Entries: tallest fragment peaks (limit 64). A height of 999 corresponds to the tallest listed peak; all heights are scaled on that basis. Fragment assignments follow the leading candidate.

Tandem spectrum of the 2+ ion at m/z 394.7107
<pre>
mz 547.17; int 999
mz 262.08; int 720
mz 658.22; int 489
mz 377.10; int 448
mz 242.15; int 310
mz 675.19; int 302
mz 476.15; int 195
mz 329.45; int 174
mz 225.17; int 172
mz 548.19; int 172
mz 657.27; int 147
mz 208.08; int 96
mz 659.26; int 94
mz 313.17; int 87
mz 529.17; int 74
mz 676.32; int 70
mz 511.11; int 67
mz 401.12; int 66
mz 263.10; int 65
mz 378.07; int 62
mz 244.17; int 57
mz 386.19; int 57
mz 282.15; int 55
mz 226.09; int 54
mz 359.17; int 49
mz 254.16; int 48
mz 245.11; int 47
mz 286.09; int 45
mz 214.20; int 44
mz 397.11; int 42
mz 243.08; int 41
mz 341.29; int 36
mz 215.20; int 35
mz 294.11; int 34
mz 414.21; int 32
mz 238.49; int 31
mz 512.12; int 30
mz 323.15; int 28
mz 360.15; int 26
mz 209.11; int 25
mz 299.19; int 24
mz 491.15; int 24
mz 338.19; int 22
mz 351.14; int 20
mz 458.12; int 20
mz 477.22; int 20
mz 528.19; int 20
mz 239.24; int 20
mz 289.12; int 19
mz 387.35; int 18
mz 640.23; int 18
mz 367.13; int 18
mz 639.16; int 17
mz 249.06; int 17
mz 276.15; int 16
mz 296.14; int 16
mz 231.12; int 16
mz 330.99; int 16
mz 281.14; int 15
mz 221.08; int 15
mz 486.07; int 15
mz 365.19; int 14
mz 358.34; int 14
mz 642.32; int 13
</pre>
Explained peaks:
mz,ion
262.08,y2 +DK
377.10,y3 +D
476.15,y4 +V
547.17,y5 +A
675.19,y6 +Q
242.15,b2 +IQ
313.17,b3 +A
244.17,y2-H2O
359.17,y3-H2O
458.12,y4-H2O
529.17,y5-H2O
657.27,y6-H2O
658.22,y6-NH3
225.17,b2-NH3
378.07,y3 isotope
477.22,y4 isotope
548.19,y5 isotope
659.26,y6-NH3 isotope
676.32,y6 isotope
Suggested sequence: IQAVDDK
Assignment confidence: near certain
Elemental formula: C33H57N9O13 | Error: -0.9 ppm | Explained intensity: 74% | Protein: Glutamyl-tRNA(Gln) amidotransferase subunit A (gatA, O06491) | Observed mass: 787.407 Da

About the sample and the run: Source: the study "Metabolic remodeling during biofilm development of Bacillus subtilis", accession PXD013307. The material is from Bacillus subtilis subsp. subtilis NCIB 3610 = ATCC 6051 = DSM 10. Time-resolved study of metabolic remodeling during pellicle biofilm development in Bacillus subtilis, combining metabolomics, transcriptomics and proteomics. Biofilm cells were sampled at time points from 8 to 32 hours of growth; these runs are proteomic analyses of late biofilm time points. Sample conditions: strain: NCIB 3610; material: pellicle biofilm cells; time: 32 h. For digestion, trypsin was used. Note that fragmentation was by HCD. Fragment m/z values are accurate only to about 0.5.